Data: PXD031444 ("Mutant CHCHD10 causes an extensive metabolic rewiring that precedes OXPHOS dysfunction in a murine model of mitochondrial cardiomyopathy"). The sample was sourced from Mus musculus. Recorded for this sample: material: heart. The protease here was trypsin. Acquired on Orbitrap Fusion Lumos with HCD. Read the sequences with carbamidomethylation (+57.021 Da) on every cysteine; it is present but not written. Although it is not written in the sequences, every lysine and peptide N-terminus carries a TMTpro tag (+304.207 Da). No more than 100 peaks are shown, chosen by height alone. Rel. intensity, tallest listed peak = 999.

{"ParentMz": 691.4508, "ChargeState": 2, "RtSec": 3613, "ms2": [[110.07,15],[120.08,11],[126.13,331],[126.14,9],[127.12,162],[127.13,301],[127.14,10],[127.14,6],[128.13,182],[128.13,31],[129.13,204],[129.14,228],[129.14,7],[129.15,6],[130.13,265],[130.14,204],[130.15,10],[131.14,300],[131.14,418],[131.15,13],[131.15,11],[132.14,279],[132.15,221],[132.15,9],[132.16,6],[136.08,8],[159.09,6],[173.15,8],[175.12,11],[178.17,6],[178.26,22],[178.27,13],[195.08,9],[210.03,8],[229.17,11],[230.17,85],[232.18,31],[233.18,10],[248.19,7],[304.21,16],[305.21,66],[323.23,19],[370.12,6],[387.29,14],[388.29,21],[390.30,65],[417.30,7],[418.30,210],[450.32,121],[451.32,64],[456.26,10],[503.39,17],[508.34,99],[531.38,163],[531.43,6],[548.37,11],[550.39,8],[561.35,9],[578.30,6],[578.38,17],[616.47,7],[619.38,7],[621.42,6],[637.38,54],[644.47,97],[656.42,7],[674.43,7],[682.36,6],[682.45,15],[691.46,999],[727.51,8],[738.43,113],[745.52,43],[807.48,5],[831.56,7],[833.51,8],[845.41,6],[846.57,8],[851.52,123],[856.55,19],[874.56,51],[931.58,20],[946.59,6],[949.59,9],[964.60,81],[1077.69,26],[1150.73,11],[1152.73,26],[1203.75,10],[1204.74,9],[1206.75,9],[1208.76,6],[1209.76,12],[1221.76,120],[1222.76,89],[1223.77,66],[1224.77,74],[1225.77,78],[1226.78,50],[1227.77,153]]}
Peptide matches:
1. LILTEGK, 98%
Formula: C51[13C]14H114N10[15N]4O17 | Error: +2.4 ppm | Explained intensity: 80% | Bond coverage: 6 of 6 | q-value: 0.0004 | Neutral mass: 1380.887 Da | Order not fixed by the main ion series: none
Annotated peaks: 126.13 (reporter); 126.14 (reporter); 127.12 (reporter); 127.13 (reporter); 127.14 (reporter); 127.14 (reporter); 128.13 (reporter); 128.13 (reporter); 129.13 (reporter); 129.14 (reporter); 129.14 (reporter); 129.15 (reporter); 130.13 (reporter); 130.14 (reporter); 130.15 (reporter); 131.14 (reporter); 131.14 (reporter); 131.15 (reporter); 132.14 (reporter); 132.15 (reporter); 132.15 (reporter); 305.21 (intact tag); 390.30 (a1); 418.30 (b1); 503.39 (a2); 508.34 (y2); 531.38 (b2); 616.47 (a3); 619.38 (y3-H2O); 637.38 (y3); 644.47 (b3); 682.45 (precursor-H2O(2+)); 691.46 (precursor(2+)); 727.51 (b4-H2O); 738.43 (y4); 745.52 (b4); 833.51 (y5-H2O); 846.57 (a5); 851.52 (y5); 856.55 (b5-H2O); 874.56 (b5); 931.58 (b6); 946.59 (y6-H2O); 964.60 (y6)